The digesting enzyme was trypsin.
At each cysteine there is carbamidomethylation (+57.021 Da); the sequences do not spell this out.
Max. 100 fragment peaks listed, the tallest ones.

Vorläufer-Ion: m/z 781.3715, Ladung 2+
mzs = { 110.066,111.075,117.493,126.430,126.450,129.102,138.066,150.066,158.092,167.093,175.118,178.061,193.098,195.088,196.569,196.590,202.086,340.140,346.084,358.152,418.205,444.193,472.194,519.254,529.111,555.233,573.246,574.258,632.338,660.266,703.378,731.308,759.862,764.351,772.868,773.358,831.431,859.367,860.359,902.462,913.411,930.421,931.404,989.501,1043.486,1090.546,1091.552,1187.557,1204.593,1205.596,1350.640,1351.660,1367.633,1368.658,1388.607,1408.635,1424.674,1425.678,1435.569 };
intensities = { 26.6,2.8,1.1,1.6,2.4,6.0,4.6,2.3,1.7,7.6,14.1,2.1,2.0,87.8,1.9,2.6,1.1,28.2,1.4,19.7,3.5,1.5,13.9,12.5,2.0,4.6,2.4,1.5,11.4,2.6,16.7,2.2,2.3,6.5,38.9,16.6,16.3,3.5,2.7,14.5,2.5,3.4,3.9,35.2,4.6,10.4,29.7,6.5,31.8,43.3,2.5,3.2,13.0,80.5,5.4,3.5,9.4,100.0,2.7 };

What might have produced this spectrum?
* HGYNTSAQALTNER | confident

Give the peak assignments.
158.092 [y1-NH3]; 167.093 [a2]; 175.118 [y1]; 195.088 [b2]; 340.140 [b3-H2O]; 358.152 [b3]; 418.205 [y3]; 472.194 [b4]; 519.254 [y4]; 555.233 [b5-H2O]; 573.246 [b5]; 632.338 [y5]; 660.266 [b6]; 703.378 [y6]; 731.308 [b7]; 772.868 [precursor-NH3^2]; 831.431 [y7]; 859.367 [b8]; 902.462 [y8]; 930.421 [b9]; 989.501 [y9]; 1043.486 [b10]; 1090.546 [y10]; 1187.557 [y11-NH3]; 1204.593 [y11]; 1205.596 [y11 iso1]; 1350.640 [y12-NH3]; 1367.633 [y12]; 1424.674 [y13]

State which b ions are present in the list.
b2, b3, b4, b5, b6, b7, b8, b9 and b10.

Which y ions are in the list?
y1, y3, y4, y5, y6, y7, y8, y9, y10, y11, y12 and y13.

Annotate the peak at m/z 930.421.
mz=930.421; ion=b9; description=the first 9 residues (HGYNTSAQA), charge 1+